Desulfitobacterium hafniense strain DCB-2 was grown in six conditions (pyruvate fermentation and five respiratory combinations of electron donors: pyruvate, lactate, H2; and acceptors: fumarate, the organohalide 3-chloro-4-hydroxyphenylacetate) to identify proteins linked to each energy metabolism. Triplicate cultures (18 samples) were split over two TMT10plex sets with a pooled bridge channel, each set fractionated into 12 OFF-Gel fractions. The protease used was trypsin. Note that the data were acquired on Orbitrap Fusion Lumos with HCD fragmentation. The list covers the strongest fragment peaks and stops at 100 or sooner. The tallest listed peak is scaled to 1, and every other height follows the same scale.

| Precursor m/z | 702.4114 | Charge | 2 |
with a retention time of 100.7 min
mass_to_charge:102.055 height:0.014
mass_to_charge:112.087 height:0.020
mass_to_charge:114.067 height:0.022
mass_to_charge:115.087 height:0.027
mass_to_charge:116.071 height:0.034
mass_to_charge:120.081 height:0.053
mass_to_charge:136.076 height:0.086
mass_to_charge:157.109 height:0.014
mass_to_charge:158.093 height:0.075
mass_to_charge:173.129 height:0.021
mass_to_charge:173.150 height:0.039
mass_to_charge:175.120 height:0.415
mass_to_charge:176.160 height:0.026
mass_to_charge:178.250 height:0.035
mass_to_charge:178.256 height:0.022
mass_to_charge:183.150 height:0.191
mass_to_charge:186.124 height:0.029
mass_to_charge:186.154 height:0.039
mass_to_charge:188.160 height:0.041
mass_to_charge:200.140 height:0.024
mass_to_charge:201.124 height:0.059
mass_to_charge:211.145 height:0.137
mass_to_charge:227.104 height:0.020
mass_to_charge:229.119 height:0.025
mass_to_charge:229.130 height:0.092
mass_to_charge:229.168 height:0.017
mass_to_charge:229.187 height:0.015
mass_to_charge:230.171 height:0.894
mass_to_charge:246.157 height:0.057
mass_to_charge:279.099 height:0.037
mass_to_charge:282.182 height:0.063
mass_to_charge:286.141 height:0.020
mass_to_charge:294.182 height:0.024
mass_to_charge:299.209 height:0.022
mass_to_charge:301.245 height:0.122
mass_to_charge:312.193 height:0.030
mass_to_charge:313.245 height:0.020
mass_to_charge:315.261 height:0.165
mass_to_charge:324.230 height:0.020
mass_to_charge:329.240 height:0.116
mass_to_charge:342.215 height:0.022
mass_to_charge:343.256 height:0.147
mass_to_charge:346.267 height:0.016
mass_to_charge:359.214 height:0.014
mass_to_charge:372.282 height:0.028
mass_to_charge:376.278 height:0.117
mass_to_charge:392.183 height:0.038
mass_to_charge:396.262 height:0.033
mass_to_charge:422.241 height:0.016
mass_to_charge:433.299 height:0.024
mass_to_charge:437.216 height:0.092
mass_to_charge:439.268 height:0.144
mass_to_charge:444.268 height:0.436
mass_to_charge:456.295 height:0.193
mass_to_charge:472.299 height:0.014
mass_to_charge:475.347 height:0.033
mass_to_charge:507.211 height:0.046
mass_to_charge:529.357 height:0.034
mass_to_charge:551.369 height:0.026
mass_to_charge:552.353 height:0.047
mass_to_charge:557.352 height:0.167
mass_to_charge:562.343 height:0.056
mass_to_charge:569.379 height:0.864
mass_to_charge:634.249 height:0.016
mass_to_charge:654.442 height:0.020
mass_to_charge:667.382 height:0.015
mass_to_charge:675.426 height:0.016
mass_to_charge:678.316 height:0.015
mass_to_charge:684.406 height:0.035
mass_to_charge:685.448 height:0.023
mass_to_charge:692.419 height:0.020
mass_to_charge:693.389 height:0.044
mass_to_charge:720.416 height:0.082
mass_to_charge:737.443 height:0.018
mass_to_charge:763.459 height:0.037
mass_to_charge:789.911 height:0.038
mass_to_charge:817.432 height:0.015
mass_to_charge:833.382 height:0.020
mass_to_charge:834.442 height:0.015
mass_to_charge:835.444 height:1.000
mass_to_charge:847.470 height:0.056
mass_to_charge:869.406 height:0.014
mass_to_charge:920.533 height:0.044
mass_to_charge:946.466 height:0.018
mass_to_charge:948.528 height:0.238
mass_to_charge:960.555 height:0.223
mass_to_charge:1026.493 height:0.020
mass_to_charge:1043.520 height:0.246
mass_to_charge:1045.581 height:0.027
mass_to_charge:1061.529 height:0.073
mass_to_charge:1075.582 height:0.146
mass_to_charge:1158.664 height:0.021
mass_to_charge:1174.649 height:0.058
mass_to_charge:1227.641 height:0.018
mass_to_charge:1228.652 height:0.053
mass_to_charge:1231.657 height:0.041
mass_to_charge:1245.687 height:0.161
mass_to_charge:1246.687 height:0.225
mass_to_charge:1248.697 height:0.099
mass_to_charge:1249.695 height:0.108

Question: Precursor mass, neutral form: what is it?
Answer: M = (m/z − 1.00728) × 2 = 1402.808 Da.

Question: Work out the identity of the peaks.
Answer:
imm(R-17): 112.087
imm(Y): 136.076
y1-18: 157.109
y1-17: 158.093
y1: 175.120
int. IP-28: 183.150
int. DI-28: 201.124
int. IP: 211.145
int. DI: 229.119
y2-17: 229.130
tag ion: 230.171
y2: 246.157
int. YD: 279.099
int. PIA: 282.182
a1: 301.245
int. IPI: 324.230
b1: 329.240
y3-17: 342.215
int. DIY: 392.183
y4-17: 439.268
b2: 444.268
y4: 456.295
int. DIYD: 507.211
a3: 529.357
y5-17: 552.353
b3: 557.352
y5: 569.379
y6-17: 667.382
y6: 684.406
a4: 692.419
b4: 720.416
b5-18: 817.432
b5: 835.444
y7: 847.470
a6: 920.533
b6: 948.528
y8: 960.555
b7: 1045.581
y9: 1075.582
b8: 1158.664

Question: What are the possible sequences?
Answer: (+229.16)-VDIYDIPIAR
Match confidence: near certain, 99%

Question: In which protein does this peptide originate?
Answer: Segregation and condensation protein A (scpA, B8FPL1), residues 38 to 47.

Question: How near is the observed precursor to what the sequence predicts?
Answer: The theoretical value, m/z 702.4084, yields a relative error of +4.2 ppm.

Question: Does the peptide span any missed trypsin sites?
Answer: There are none.